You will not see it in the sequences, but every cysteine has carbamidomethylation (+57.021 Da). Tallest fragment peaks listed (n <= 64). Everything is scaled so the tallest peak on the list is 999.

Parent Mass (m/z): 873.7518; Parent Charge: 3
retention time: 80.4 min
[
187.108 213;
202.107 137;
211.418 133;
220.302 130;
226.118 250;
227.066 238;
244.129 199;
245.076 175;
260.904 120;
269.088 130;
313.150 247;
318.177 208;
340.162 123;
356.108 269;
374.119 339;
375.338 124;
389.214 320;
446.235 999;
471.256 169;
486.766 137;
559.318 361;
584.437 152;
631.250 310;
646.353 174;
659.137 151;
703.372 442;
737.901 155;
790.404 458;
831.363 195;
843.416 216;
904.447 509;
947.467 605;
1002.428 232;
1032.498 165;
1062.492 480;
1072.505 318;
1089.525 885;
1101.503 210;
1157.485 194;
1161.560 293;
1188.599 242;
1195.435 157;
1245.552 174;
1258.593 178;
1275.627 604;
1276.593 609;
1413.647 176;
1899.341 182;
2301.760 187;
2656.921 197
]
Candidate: GGLGDCASIGNVSGVSVGQNSGSIGAGNK
Reliability: near certain, 99%
Chemical formula: C104H175N35O42S | Calculated mass: 2618.2355 Da | Share of listed intensity explained: 55% | Cleavages seen: 17 of 28 | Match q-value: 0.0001 | Protein: Uncharacterized protein (A0A671VDG2)
Explained peaks:
187.108: internal VS
244.129: y2-NH3+
318.177: y3+
389.214: y4+
446.235: y5+
559.318: y6+
631.250: b7+
646.353: y7+
703.372: y8+
790.404: y9+
831.363: b9+
904.447: y10+
1002.428: b11+
1032.498: y11+
1072.505: y12-NH3+
1089.525: y12+
1101.503: b12+
1188.599: y13+
1245.552: b14+
1258.593: y14-NH3+
1275.627: y14+
1413.647: b16-H2O+

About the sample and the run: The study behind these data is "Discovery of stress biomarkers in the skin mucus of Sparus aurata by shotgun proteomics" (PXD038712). The sample derives from Sparus aurata. Sample details: material: skin mucus; treatment: hypoxia. Proteolysis was carried out with trypsin. The instrument was Q Exactive.